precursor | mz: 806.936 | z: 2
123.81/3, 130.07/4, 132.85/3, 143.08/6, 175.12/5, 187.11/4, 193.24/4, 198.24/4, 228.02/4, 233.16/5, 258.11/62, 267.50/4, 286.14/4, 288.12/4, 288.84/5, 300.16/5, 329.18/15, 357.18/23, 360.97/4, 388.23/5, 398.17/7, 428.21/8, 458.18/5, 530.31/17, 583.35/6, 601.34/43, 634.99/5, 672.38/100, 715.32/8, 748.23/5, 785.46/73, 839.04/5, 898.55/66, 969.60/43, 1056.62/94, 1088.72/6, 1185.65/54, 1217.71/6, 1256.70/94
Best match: AADVAESALLAAAAAAAR
Match confidence: very strong, 99%
Backbone bonds with an ion: 13 of 17 | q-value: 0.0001 | Taxon: Trichoplusia ni | Measured neutral mass: 1611.857 Da | Order taken from the database: none
Peak identities: {"y8": 672.38, "y14": 1256.70, "y12": 1056.62, "y9": 785.46, "y10": 898.55, "b3": 258.11, "y13": 1185.65, "y7": 601.34, "y11": 969.60, "b4": 357.18, "y6": 530.31, "a4": 329.18, "b8": 715.32, "b5": 428.21, "b2": 143.08, "y4": 388.23, "int. VAE": 300.16, "y1": 175.12, "int. AES": 288.12, "int. ADV": 286.14}

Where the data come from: Species listed for the study: Spodoptera frugiperda and Trichoplusia ni. Recorded for this sample: strain: High Five; material: cells; extract: tryptic peptides, high pH reversed-phase prefractionated; method: MaxQuant Andromeda peak list, HCD FTMS. The proteins were cleaved with trypsin. These are deconvoluted peaks, so an ion of higher charge, the precursor included, can appear at its 1+ m/z.